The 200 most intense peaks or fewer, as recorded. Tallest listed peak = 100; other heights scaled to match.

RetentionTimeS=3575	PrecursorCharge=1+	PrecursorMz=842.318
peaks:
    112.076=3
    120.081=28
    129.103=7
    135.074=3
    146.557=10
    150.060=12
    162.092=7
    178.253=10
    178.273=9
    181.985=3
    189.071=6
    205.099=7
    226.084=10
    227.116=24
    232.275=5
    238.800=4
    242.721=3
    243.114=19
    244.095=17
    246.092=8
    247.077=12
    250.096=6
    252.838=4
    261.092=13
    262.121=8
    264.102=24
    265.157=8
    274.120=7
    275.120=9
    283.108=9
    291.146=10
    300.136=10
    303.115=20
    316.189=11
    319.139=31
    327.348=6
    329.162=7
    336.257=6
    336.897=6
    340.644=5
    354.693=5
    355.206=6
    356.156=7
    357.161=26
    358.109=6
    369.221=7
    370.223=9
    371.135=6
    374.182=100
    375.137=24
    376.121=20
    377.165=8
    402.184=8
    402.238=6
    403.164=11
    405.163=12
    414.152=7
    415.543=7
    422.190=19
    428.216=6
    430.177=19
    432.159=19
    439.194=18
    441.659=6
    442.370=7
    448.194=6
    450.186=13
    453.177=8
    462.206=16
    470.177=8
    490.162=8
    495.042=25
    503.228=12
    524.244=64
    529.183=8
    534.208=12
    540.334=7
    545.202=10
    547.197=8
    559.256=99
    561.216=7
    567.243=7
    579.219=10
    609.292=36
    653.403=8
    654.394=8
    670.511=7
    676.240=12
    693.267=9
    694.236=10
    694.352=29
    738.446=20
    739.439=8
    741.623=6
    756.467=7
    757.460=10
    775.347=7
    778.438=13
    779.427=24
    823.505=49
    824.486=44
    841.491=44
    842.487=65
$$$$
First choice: FGGGMENM [fairly high]
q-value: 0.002
Protein's organism: Homo sapiens
Precursor neutral mass: 841.311 Da
Peaks accounted for:
120.081: immonium F
150.060: y(1)
205.099: b(2)
246.092: y(2)-H2O
262.121: b(3)
264.102: y(2)
291.146: a(4)
319.139: b(4)
375.137: y(3)-H2O
422.190: a(5)
450.186: b(5)
561.216: b(6)-H2O
579.219: b(6)
676.240: b(7)-NH3
693.267: b(7)

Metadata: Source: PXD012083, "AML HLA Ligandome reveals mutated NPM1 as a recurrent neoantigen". In terms of species, the sample is from Homo sapiens. Recorded for this sample: clinical group: acute myeloid leukemia; extract: HLA-bound peptides (immunoprecipitation). There was no protease digestion in this experiment. Fragmentation = HCD.